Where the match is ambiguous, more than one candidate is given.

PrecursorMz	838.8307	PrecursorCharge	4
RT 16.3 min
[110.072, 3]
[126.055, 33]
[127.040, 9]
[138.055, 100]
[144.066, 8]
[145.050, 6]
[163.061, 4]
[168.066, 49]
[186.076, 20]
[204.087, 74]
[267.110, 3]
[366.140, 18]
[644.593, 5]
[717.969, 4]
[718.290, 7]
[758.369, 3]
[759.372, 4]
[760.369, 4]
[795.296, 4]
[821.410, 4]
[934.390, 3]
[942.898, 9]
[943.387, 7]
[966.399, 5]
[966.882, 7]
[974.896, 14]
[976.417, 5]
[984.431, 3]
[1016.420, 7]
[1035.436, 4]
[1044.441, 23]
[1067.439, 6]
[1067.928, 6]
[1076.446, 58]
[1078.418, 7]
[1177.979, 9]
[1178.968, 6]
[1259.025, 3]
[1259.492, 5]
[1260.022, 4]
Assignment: not identified

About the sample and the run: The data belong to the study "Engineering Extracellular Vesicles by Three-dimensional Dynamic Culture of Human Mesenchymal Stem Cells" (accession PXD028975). The biological source of the sample is Homo sapiens. Experimental condition: strain: primary bone marrow mesenchymal stem cells; material: extracellular vesicles from conditioned medium; treatment: 3D dynamic aggregate culture; medium: alpha-MEM with 10% EV-depleted fetal bovine serum; extract: PEG precipitation, S-trap digest, high pH reversed-phase fractionation. Cleavage enzyme: trypsin. The experiment used Q Exactive HF as its mass spectrometer.